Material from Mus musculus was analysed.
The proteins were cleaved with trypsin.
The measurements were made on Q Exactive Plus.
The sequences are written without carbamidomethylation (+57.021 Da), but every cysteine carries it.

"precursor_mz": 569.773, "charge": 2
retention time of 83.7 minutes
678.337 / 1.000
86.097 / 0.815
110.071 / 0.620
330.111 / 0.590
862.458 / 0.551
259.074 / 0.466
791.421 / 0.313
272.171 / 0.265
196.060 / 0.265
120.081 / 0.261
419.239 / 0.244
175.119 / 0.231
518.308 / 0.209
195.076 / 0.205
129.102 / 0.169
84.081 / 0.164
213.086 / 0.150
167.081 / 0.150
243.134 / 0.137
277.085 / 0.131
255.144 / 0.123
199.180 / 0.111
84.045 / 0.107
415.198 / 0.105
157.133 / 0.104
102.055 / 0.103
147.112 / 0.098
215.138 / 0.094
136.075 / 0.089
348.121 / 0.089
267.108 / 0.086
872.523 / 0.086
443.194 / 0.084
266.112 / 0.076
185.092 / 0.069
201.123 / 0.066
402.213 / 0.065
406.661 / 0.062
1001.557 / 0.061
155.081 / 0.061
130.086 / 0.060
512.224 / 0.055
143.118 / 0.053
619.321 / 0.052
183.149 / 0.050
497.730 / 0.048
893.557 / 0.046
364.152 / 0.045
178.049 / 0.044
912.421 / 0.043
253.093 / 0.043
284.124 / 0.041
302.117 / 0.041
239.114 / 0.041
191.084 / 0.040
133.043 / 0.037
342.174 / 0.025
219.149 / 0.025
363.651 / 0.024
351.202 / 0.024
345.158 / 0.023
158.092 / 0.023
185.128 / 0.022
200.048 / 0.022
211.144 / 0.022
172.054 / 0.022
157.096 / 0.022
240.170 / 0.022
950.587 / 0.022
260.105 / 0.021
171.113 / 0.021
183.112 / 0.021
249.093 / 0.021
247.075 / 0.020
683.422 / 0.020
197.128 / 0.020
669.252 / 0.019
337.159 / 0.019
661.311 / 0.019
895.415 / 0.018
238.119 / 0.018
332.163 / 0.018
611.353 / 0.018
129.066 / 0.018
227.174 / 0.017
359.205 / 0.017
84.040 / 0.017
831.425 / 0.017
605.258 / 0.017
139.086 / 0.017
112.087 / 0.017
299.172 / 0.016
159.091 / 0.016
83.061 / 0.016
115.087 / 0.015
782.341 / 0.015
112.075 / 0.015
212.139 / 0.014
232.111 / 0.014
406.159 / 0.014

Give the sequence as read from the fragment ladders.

Charge 2+ and m/z 569.773 put the neutral mass of the precursor at 1137.531 Da.

We read the y series from the C-terminus, starting from water plus a proton (19.018):
y1 175.119: +156.101 = R
y2 272.171: +97.052 = P
y3 419.239: +147.068 = F
y4 518.308: +99.069 = V
y5 678.337: +160.029 = C(+57.02)
y6 791.421: +113.084 = L/I
y7 862.458: +71.037 = A
From: last y ion; to: whole peptide (MH+); difference: 276.08 = perhaps E + M(+15.99) (order unknown)

b ladder as read from the N-terminus, with a proton (1.007) as the base:
b2 277.085: +276.078 = perhaps E + M(+15.99) (order unknown)
b3 348.121: +71.036 = A

Putting the steps together: <gap 276.078>ALCVFPR. This is not a full sequence. L = Leu or Ile.

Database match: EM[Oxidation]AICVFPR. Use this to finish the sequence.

276.078 = EM[Oxidation] (calculated 276.078)
Total: 1137.531 Da calculated, 1137.531 Da from the precursor.

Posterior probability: 99%
Peak labels: 84.045 immonium E-H2O | 86.097 immonium L/I | 102.055 a1+ | 112.087 immonium R-NH3 | 120.081 immonium F | 133.043 immonium C(cam) | 157.133 AI-CO internal | 158.092 y1-NH3+ | 175.119 y1+ | 185.128 AI internal | 213.086 b2-CH4SO+ | 232.111 CV-CO internal | 255.144 y2-NH3+ | 259.074 b2-H2O+ | 260.105 CV internal | 272.171 y2+ | 277.085 b2+ | 284.124 b3-CH4SO+ | 330.111 b3-H2O+ | 332.163 M[Oxidation]AI internal | 345.158 AIC internal | 348.121 b3+ | 402.213 y3-NH3+ | 419.239 y3+ | 443.194 b4-H2O+ | 518.308 y4+ | 661.311 y5-NH3+ | 678.337 y5+ | 791.421 y6+ | 862.458 y7+